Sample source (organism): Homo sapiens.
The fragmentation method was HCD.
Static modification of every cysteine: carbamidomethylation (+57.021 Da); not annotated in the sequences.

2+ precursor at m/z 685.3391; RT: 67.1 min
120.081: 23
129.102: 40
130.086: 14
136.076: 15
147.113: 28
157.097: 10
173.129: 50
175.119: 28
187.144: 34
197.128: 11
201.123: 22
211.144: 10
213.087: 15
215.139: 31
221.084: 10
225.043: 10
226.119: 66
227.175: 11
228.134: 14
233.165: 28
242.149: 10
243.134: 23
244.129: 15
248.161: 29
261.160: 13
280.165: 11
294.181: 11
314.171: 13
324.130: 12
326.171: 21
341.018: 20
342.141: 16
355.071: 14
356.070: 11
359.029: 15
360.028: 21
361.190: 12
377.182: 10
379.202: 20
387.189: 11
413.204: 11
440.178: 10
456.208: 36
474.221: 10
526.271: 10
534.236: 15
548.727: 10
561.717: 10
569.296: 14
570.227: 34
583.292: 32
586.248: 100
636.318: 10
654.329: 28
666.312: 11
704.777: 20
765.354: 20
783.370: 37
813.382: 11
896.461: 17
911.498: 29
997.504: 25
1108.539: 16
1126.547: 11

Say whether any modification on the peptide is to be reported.
Yes, the peptide has carbamylation on the N-terminus.

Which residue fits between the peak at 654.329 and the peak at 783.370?
The peaks are 129.041 apart, matching glutamate (E) with residue mass 129.043.

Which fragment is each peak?
147.113: y1 | 248.161: y2 | 379.202: y3 | 526.271: y4 | 583.292: y5 | 654.329: y6 | 783.370: y7 | 896.461: y8 | 997.504: y9 | 1126.547: y10 | 244.129: b2 | 474.221: b4 | 129.102: y1-H2O | 130.086: y1-NH3 | 361.190: y3-H2O | 636.318: y6-H2O | 765.354: y7-H2O | 1108.539: y10-H2O | 226.119: b2-H2O | 456.208: b4-H2O | 569.296: b5-H2O | 314.171: int IEA | 120.081: imm. F

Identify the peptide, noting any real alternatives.
(carb)-SIETIEAGFMTK (confidence 99%)

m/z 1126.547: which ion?
What appears at m/z 1126.547 is y10, namely the last 10 residues (ETIEAGFMTK), charge 1+.

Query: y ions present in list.
y1, y2, y3, y4, y5, y6, y7, y8, y9 and y10.

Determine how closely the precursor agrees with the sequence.
The calculated m/z equals 685.3370; accordingly, the error equals +3.0 ppm.